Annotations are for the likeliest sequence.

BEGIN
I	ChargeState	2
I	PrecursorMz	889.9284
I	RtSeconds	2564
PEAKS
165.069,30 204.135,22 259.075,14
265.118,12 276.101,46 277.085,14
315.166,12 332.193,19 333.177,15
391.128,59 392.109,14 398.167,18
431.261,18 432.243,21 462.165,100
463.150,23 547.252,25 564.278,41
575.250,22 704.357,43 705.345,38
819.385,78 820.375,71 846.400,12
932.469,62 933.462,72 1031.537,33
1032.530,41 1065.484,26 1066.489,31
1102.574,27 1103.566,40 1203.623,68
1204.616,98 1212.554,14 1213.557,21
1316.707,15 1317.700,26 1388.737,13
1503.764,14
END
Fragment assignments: 204.135: y2 | 259.075: b2-NH3 | 276.101: b2 | 315.166: y3-H2O | 333.177: y3 | 391.128: b3 | 398.167: b4-CH4SO | 432.243: y4 | 462.165: b4 | 575.250: b5 | 705.345: y7 | 820.375: y8 | 846.400: b8 | 933.462: y9 | 1032.530: y10 | 1103.566: y11 | 1204.616: y12 | 1317.700: y13 | 1388.737: y14 | 1503.764: y15
First choice: M(+15.99)QDAITAVIN(+0.98)SADVQ(+0.98)GK (prob. 0.98)
Chemical formula: C73H123N19O30S | Explained intensity: 55% | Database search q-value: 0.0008 | From protein: Allophycocyanin beta chain (apcB, Q01952) | Position in protein: 1-17 | Protein's organism: Synechocystis sp. | Precursor neutral mass: 1777.842 Da | Residues whose order the peaks leave open: M1-Q2, S11-D13, G16-K17

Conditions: In terms of species, the sample is from Synechocystis sp. PCC 6803 substr. GT-I. The digesting enzyme was trypsin. Precursors were fragmented using HCD; instrument: Q Exactive HF.